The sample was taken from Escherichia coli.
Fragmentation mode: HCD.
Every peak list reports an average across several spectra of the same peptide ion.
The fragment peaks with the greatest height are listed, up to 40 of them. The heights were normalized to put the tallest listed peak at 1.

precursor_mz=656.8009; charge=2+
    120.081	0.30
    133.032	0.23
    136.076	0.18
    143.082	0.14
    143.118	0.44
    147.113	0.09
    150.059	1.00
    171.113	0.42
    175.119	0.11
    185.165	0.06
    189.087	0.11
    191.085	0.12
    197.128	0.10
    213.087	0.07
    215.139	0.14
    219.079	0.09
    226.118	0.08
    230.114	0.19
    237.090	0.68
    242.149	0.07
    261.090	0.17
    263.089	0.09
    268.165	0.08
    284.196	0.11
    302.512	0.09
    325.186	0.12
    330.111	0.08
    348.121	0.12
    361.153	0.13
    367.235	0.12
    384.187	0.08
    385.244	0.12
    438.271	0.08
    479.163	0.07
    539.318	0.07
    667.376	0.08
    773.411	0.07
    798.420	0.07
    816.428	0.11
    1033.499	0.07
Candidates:
1) AVITATQMMESM (prob. 0.99)
Modifications: none
Formula: C53H93N13O19S3
Theoretical neutral mass: 1311.5873 Da
Intensity explained: 67%
Cleavages seen: 6 of 11
Source protein: Pyruvate kinase II (pykA, P21599)
Protein positions: 279-290
Explained peaks: a2 143.12, y1 150.06, b2 171.11, int. IT-H2O 197.13, int. IT 215.14, y2-H2O 219.08, int. TQ 230.11, y2 237.09, int. ME 261.09, int. MM 263.09, b3 284.20, y3-H2O 348.12, int. TQM 361.15, b4-H2O 367.24, b4 385.24, b5-H2O 438.27, y4-H2O 479.16, b6-H2O 539.32, b7-H2O 667.38, b8-H2O 798.42, b8 816.43